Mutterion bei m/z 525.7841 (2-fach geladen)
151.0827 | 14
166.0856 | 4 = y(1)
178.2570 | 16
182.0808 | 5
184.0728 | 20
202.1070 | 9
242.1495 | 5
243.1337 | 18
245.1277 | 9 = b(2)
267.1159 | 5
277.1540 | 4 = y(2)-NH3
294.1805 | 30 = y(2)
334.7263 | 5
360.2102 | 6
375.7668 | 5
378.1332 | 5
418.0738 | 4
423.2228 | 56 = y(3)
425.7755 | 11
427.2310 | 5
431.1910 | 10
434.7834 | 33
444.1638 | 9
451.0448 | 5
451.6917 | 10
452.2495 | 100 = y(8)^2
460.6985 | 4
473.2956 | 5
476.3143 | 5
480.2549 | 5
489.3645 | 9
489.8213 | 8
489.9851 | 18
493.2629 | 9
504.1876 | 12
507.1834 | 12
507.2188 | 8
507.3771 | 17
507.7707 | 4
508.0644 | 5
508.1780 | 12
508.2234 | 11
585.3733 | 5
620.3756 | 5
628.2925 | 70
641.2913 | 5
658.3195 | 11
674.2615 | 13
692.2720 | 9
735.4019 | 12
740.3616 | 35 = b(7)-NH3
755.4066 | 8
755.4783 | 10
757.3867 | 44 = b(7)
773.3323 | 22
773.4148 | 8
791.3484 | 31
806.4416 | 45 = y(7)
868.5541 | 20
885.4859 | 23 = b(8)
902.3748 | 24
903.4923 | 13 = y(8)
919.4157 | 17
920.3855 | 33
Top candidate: FPNIGVEKF (prob. 0.99)
Mods: none
Molecular formula: C51H75N11O13
Error: -0.9 ppm
Backbone bonds with an ion: 5 of 8
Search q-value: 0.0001
Neutral mass: 1049.554 Da
Order not shown by the fragments: N3-V6

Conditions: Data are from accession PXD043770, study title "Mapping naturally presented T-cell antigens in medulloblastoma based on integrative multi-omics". organism=Homo sapiens. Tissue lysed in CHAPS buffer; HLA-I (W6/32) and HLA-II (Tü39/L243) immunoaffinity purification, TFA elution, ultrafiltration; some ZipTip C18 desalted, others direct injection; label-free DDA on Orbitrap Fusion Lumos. Conditions of this sample: material: brain tumor tissue; clinical group: medulloblastoma; extract: HLA class I immunoprecipitation (W6/32). The peptides were not produced by a protease digestion step. Run on Orbitrap Fusion Lumos, fragmented with CID.